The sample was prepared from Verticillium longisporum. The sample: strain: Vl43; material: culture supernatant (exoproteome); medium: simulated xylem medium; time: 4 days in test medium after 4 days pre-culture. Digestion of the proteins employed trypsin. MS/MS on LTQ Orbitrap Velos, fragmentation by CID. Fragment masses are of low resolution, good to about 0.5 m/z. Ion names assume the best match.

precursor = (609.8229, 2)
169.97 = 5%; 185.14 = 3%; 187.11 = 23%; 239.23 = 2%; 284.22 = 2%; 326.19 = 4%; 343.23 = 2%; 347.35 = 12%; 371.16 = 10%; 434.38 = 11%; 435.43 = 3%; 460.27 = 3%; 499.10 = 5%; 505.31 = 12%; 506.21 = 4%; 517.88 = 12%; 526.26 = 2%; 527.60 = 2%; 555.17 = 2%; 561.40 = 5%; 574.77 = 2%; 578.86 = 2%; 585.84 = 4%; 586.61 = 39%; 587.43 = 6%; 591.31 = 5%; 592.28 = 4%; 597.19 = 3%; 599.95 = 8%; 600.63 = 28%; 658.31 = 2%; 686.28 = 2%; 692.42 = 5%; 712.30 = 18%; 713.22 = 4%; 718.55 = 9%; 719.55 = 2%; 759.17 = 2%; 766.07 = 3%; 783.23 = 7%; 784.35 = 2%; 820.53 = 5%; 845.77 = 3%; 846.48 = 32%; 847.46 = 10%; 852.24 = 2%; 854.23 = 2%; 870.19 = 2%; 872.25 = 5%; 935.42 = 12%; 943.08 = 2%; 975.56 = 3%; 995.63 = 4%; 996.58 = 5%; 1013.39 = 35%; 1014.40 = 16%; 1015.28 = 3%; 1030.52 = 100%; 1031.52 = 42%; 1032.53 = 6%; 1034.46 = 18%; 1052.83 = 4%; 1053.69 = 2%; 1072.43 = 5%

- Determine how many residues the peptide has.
  It has 11 residues.

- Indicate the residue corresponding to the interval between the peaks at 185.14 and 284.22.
  Here the gap is 99.08, a match for valine (V) with its residue mass of 99.07.

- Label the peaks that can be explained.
  - 347.35: y3
- 460.27: y4
- 561.40: y5
- 692.42: y6
- 820.53: y7
- 935.42: y8
- 1034.46: y9
- 517.88: y9^2+
- 185.14: b2
- 284.22: b3
- 658.31: b6
- 371.16: a4
- 600.63: parent-H2O^2+

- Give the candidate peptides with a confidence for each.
  AIVDQMTLAEK
How sure: 0.99

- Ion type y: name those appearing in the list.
  y3, y4, y5, y6, y7, y8 and y9.

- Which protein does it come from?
  beta-glucosidase (BN1708_005852, A0A0G4MEI7), residues 59 to 69; it is shared, with other genes numbering 6.

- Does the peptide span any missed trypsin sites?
  No site was missed.

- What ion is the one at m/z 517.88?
  The peak at m/z 517.88 belongs to y9^2+, i.e. the last 9 residues (VDQMTLAEK), charge 2+.